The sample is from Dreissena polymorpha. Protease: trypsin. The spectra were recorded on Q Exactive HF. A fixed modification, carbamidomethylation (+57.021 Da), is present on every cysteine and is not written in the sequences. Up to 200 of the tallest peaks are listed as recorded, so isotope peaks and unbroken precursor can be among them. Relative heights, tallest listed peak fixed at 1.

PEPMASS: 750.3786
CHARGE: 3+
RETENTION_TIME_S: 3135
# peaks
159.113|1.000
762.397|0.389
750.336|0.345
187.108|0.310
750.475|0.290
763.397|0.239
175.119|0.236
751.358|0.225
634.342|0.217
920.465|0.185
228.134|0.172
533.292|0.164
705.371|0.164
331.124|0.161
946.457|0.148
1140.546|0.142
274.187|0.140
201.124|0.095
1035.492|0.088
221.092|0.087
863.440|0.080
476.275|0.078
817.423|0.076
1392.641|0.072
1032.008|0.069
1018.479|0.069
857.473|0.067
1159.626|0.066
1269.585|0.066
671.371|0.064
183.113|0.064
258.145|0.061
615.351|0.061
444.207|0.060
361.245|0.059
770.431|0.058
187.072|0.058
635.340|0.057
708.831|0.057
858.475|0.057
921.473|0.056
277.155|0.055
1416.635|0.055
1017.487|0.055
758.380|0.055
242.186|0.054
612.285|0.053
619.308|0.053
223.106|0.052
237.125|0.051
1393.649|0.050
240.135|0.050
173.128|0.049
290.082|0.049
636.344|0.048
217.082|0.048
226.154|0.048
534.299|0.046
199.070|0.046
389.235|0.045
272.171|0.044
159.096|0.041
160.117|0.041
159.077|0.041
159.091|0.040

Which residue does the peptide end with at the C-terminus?
That is lysine (K).

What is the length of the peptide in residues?
22 amino acid residues.

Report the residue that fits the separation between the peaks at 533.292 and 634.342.
The match is threonine (T): gap 101.050, residue mass 101.048.

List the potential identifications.
1. SVSENLKVVEEDGTGATGSLEK (confident, 99%)

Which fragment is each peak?
159.077 (internal-GT), 159.113 (a(2)), 160.117 (a(2) 13C), 173.128 (internal-SL-CO), 183.113 (internal-SL-H2O), 187.108 (b(2)), 199.070 (internal-SE-H2O), 201.124 (internal-SL), 217.082 (internal-SE), 228.134 (internal-NL), 242.186 (internal-LK), 258.145 (y(2)-H2O), 331.124 (internal-SEN), 389.235 (y(3)), 444.207 (internal-SENL), 476.275 (y(4)), 533.292 (y(5)), 534.299 (y(5) 13C), 634.342 (y(6)), 705.371 (y(7)), 762.397 (y(8)), 763.397 (y(8) 13C), 857.473 (b(8)), 858.475 (b(8) 13C), 863.440 (y(9)), 920.465 (y(10)), 921.473 (y(10) 13C), 1017.487 (y(11)-H2O), 1018.479 (y(11)-NH3), 1032.008 (y(20) 2+), 1035.492 (y(11)), 1392.641 (y(14)), 1393.649 (y(14) 13C)

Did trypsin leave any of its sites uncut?
No cut occurred after K7, so the count is 1.

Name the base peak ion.
That's a(2) at m/z 159.113, in other words the first 2 residues (SV), charge 1+, minus CO.

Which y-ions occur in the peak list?
y3, y4, y5, y6, y7, y8, y9, y10, y11, y14 and y20.